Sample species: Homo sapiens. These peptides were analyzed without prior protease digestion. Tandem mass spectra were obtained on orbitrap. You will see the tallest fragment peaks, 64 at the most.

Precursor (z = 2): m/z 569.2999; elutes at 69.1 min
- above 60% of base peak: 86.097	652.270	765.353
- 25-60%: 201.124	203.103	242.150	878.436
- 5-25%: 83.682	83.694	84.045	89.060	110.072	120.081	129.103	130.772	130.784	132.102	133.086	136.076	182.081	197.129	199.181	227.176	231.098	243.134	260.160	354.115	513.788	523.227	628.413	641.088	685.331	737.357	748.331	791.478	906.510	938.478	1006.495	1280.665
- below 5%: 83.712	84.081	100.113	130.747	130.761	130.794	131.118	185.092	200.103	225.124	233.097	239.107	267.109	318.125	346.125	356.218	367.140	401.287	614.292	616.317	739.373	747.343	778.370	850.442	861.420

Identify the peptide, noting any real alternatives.
HEQQELLQL
Assignment confidence: secure

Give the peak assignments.
y1 +L 132.102
y2 +Q 260.160
b2 +HE 267.109
b4 +QQ 523.227
b5 +E 652.270
b6 +L 765.353
b7 +L 878.436
b8 +Q 1006.495
y2-18 242.150
y2-17 243.134
y3-17 356.218
b5-17^2 318.125
b6-18 747.343
b6-17 748.331
a6 737.357
a7 850.442
int(LL-28) 199.181
int(LL) 227.176
Imm-E-18 84.045
Imm-L/I 86.097
Imm-H 110.072
Likely interfering peptide: TEDYLRQVL, 2+, precursor 568.80. Ions: b2 231.098, b3 346.125, y5 628.413, b6 778.370, y6 791.478, y7 906.510